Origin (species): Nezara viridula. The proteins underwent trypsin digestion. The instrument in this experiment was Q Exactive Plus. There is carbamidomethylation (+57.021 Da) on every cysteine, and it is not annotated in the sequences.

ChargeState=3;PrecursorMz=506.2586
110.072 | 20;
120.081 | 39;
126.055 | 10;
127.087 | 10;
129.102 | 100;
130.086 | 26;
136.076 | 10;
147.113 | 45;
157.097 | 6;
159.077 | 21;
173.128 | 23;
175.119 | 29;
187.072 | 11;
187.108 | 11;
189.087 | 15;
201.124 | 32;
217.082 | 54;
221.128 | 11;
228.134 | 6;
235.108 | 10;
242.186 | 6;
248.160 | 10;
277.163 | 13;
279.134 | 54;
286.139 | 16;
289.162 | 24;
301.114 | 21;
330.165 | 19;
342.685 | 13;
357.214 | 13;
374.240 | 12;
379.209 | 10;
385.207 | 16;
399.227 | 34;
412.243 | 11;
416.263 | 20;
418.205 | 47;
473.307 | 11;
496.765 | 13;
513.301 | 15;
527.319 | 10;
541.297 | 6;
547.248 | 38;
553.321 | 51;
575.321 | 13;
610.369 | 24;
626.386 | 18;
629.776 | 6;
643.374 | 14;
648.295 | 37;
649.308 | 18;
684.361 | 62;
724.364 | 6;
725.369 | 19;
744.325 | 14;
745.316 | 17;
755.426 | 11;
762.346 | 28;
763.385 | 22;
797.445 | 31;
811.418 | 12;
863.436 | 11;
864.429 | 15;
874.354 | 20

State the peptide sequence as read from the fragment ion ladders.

Precursor at m/z 506.2586 and 3+, hence neutral mass 1515.754 Da.

The y ions, taken from the C-terminus, build up from water plus a proton (19.018):
y1 175.119: +156.101 = R
y2 289.162: +114.043 = N
y3 418.205: +129.043 = E
y4 547.248: +129.043 = E
y5 648.295: +101.047 = T
y6 762.346: +114.051 = N
From the final y ion to the full peptide (MH+): 754.42 = a stretch that the mass alone does not identify

b series read N-terminus first; origin at a proton (1.007):
b2 242.186: +241.179 = maybe K + L/I; order not shown
b3 357.214: +115.028 = D
b5 527.319: +170.105 = maybe A + V, or G + L/I; order not shown
b6 626.386: +99.067 = V
b7 755.426: +129.040 = E

These singly charged ions give only part of the sequence: [241.179]D[170.105]VENTEENR.

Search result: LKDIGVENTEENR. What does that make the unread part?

241.179 Da is LK, whose residues add up to 241.179.
170.105 Da is IG, whose residues add up to 170.106.
The whole peptide comes to 1515.753 Da, against 1515.754 measured.

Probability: 99%
Peaks accounted for: y1 = 175.119 | y2 = 289.162 | y3 = 418.205 | y4 = 547.248 | y5 = 648.295 | y6 = 762.346 | b2 = 242.186 | b3 = 357.214 | b5 = 527.319 | b6 = 626.386 | b7 = 755.426 | y6-H2O = 744.325 | y6-NH3 = 745.316 | y7-NH3 = 874.354 | y11-NH3^2+ = 629.776 | internal DIG = 286.139 | internal DIGV = 385.207 | internal IGVE = 399.227